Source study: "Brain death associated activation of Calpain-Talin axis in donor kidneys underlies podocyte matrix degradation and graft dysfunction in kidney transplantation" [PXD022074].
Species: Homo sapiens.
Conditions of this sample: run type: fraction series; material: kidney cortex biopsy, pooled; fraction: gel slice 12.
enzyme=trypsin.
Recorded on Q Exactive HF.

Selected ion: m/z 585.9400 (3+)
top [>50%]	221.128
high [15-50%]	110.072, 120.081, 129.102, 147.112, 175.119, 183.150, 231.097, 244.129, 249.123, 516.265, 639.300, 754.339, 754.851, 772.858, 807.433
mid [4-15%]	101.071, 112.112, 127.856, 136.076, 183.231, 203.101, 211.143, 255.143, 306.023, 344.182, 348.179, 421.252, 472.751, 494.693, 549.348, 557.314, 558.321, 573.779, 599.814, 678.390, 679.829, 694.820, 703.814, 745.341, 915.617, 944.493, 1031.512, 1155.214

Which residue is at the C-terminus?
Arginine [R].

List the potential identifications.
TFTEMDSHEEKVFR
Match probability: 0.99
Competing matches: -

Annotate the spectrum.
175.119 y(1)+
421.252 y(3)+
549.348 y(4)+
678.390 y(5)+
807.433 y(6)+
944.493 y(7)+
472.751 y(7)++
1031.512 y(8)+
516.265 y(8)++
573.779 y(9)++
639.300 y(10)++
703.814 y(11)++
754.339 y(12)++
249.123 b(2)+
694.820 y(11)-H2O++
745.341 y(12)-H2O++
221.128 a(2)+
203.101 internal TE-CO
231.097 internal TE
110.072 imm. H
120.081 imm. F

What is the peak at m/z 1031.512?
The ion y(8)+ gives the peak at m/z 1031.512; it corresponds to the last 8 residues (SHEEKVFR), charge 1+.

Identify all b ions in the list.
b2.

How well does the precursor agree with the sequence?
Theoretical m/z = 585.9384, thus error = +2.7 ppm.

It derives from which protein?
Coatomer subunit delta (ARCN1, P48444), residues 132 to 145.